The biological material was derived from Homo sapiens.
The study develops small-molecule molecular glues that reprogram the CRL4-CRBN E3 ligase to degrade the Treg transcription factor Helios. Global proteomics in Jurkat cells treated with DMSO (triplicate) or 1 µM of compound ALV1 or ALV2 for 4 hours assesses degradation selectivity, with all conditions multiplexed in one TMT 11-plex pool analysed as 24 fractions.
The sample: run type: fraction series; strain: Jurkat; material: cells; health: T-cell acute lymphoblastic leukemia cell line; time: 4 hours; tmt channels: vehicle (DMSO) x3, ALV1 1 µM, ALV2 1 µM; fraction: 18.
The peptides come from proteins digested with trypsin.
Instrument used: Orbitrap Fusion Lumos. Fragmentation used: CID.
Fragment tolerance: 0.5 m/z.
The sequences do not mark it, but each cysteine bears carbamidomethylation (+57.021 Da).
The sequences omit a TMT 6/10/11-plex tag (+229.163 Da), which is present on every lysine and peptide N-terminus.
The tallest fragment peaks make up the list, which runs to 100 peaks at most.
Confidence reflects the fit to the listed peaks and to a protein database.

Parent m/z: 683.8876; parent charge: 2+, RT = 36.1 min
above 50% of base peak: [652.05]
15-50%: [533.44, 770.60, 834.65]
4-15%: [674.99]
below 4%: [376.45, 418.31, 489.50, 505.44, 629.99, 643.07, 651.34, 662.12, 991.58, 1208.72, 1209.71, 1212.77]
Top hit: STDPTM(ox)IK
Est. probability: 99%
PTMs: oxidation on M6
Formula: C53[13C]8H105N11[15N]2O19S
Monoisotopic mass: 1365.7579 Da
Precursor mass error: +2.0 ppm
Explained intensity: 34%
Bonds covered: 3 of 7
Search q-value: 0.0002
From protein: AP-3 complex subunit beta-1 (AP3B1, O00203)
Residues: 379-386
Neutral mass: 1365.761 Da
Residues the ladder does not order: S1-D3, P4-M6
Peak annotations: 376.45 -> y1 | 489.50 -> y2 | 505.44 -> a3 | 533.44 -> b3 | 674.99 -> p-H2O++ | 834.65 -> y5 | 991.58 -> b7